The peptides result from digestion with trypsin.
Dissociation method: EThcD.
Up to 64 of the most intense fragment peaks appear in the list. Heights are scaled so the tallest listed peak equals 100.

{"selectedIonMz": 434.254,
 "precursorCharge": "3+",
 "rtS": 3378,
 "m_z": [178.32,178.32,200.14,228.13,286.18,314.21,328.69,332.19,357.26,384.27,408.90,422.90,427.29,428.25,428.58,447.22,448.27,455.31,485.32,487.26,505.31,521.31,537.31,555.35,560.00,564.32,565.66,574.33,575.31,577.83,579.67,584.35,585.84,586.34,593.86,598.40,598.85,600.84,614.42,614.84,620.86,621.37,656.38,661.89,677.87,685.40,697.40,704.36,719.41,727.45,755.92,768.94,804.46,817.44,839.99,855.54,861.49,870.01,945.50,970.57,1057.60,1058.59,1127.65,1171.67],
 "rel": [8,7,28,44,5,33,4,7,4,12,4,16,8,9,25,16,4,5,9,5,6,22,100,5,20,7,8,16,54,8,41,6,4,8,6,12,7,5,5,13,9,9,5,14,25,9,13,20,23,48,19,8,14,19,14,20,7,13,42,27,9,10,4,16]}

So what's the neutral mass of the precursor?
1299.740 Da [(m/z − 1.00728) × 3].

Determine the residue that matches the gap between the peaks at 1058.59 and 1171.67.
Observed difference: 113.08. Matching residue: leucine or isoleucine (L/I). Residue mass: 113.08.

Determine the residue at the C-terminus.
Residue: lysine (K).

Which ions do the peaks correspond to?
a2 at 200.14, b2 at 228.13, c3 at 332.19, z3 at 357.26, parent-H2O+++ at 428.25, parent-NH3+++ at 428.58, c4 at 447.22, z4 at 485.32, y9++ at 537.31, c5 at 575.31, b10++ at 577.83, z10++ at 585.84, c10++ at 586.34, y10++ at 593.86, z5 at 598.40, y5 at 614.42, c6 at 704.36, z6 at 727.45, c7 at 817.44, z7 at 855.54, c8 at 945.50, z8 at 970.57, z9 at 1057.60, c9 at 1058.59, c10 at 1171.67

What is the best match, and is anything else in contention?
NLSDKELQLIK, very strong

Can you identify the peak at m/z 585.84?
Ion z10++ is the peak at m/z 585.84: the last 10 residues (LSDKELQLIK), charge 2+.

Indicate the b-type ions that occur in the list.
b2 and b10.

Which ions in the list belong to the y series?
y5, y9 and y10.